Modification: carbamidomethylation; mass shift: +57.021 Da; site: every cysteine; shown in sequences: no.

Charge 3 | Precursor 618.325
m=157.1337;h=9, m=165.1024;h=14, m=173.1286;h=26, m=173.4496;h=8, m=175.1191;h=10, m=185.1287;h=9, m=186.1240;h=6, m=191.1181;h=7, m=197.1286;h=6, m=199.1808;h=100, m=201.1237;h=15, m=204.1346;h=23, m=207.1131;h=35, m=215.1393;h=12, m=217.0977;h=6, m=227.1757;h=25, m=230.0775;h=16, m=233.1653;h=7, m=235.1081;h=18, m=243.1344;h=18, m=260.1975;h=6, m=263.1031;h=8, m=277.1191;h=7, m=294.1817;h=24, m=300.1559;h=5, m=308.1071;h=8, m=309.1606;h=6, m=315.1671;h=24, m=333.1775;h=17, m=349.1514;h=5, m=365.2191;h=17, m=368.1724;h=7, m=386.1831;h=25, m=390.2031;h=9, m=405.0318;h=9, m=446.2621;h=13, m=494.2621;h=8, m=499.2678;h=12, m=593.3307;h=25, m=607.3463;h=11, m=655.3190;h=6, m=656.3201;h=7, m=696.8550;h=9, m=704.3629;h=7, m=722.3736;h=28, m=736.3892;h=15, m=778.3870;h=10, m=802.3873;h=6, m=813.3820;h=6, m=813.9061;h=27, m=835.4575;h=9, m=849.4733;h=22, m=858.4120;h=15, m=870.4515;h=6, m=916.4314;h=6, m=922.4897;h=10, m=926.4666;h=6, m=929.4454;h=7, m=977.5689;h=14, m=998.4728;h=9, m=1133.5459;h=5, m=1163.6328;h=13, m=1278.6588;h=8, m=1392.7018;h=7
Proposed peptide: LIAYNDGEKIELEAFK - 90%
Mods: none
Share of listed intensity explained: 40%
Protein match: ABC transporter, substrate-binding protein, family 5 (HMPREF0397_0075, D5RA40)
Position in protein: 186-201
Species: Fusobacterium nucleatum
Explained peaks:
199.18,a2
227.18,b2
294.18,y2
315.17,int(GEK)
349.15,int(AYN)
365.22,y3
494.26,y4
607.35,y5
696.86,y12^2+
736.39,y6
778.39,y13^2+
813.91,y14^2+
849.47,y7
870.45,y15^2+
977.57,y8
1163.63,y10
1278.66,y11
1392.70,y12
Another precursor seems to contribute: FTHISTGGGASLEFLEGK/3 at m/z 617.65, with y2 204.13, y3 333.18, b3 386.18, y4 446.26, b4 499.27, y5 593.33, y6 722.37, y7 835.46, b9 858.41, y8 922.49, b10 929.45

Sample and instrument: Organism(s): Fusobacterium nucleatum subsp. nucleatum ATCC 23726. Sample conditions: strain: ATCC 23726; material: cells; genome: NZ_CP028109.1. Protease: trypsin. Instrument used: Orbitrap Fusion. Fragmentation used: HCD.